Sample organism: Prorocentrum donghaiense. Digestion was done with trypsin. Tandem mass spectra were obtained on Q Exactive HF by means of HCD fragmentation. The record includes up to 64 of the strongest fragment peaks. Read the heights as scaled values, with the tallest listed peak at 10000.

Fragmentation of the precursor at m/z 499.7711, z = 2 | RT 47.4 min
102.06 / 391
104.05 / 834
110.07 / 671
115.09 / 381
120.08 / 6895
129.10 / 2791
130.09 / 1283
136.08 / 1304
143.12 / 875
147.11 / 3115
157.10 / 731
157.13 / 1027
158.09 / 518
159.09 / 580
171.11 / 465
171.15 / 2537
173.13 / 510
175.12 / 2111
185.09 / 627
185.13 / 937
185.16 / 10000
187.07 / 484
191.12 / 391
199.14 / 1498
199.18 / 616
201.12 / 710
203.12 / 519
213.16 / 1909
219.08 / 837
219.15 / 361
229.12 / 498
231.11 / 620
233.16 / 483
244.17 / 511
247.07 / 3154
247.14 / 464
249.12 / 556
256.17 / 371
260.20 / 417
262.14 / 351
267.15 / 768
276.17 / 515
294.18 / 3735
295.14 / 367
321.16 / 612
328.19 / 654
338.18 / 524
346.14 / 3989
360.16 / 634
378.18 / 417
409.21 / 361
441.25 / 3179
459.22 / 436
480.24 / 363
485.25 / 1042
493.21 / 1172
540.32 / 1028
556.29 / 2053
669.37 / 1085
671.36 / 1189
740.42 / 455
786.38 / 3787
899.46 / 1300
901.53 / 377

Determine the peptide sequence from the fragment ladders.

The precursor appears at m/z 499.7711 with charge 2+; its neutral mass is 997.528 Da.

With water plus a proton (19.018) as the starting point, the y ladder from the C-terminus reads:
y1 147.11: +128.09 = K
y2 294.18: +147.07 = F
y3 441.25: +147.07 = F
y4 540.32: +99.07 = V
y5 671.36: +131.04 = M
y6 786.38: +115.02 = D
y7 899.46: +113.08 = L/I
Remainder from the last y ion to MH+: 99.07 = V

b series, read from the N-terminus, beginning at a proton (1.007):
b2 213.16: +212.15 = a mass that would fit L/I + V
b3 328.19: +115.03 = D
b4 459.22: +131.03 = M

This spectrum was matched to VLDMVFFK, which has a computed mass of 997.531 Da. The mass differences alone cannot distinguish L from I.

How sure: 99%
Peak assignments: 104.05 -> imm(M) | 120.08 -> imm(F) | 129.10 -> y1-H2O | 130.09 -> y1-NH3 | 147.11 -> y1 | 185.16 -> a2 | 201.12 -> int LD-CO | 203.12 -> int MV-CO | 213.16 -> b2 | 219.08 -> int DM-CO | 219.15 -> int VF-CO | 229.12 -> int LD | 231.11 -> int MV | 247.07 -> int DM | 247.14 -> int VF | 267.15 -> int FF-CO | 276.17 -> y2-H2O | 294.18 -> y2 | 295.14 -> int FF | 328.19 -> b3 | 346.14 -> int DMV | 360.16 -> int LDM | 378.18 -> int MVF | 441.25 -> y3 | 459.22 -> b4 | 493.21 -> int DMVF | 540.32 -> y4 | 671.36 -> y5 | 786.38 -> y6 | 899.46 -> y7